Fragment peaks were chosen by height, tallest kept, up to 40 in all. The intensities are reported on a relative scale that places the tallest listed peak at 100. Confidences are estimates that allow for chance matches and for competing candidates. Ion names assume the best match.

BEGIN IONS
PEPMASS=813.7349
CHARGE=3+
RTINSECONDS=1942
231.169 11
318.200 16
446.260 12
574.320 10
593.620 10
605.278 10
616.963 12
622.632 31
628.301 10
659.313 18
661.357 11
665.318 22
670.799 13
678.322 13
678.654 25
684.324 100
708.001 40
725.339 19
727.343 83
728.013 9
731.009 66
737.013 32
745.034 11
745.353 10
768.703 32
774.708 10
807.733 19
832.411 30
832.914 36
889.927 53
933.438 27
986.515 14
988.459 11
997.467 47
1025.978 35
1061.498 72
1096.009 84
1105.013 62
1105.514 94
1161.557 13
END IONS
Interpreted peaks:
231.169  y(2)
318.200  y(3)
446.260  y(5)
574.320  y(6)
661.357  y(7)
986.515  y(10)
605.278  b(11)²⁺
670.799  b(12)²⁺
727.343  b(13)²⁺
832.411  b(15)²⁺
889.927  b(16)²⁺
933.438  b(17)²⁺
997.467  b(18)²⁺
1025.978  b(19)²⁺
1061.498  b(20)²⁺
1105.013  b(21)²⁺
1161.557  b(22)²⁺
988.459  b(18)-H2O²⁺
1096.009  b(21)-H2O²⁺
807.733  p-H2O³⁺
832.914  b(15)²⁺ M+1
1105.514  b(21)²⁺ M+1
Best candidate: VEPRTEDSSAHMLPLDSQGASLV (0.99)
Modifications: none; Mass error: +3.3 ppm; Matched intensity: 62%; Backbone bonds with an ion: 11 of 22; Measured neutral mass: 2438.183 Da

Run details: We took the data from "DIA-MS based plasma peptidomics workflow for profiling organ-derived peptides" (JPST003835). The sample is from Mus musculus. Recorded for this sample: material: kidney; extract: endogenous peptide extract. These peptides were analyzed without prior protease digestion. Analysis was carried out on timsTOF HT.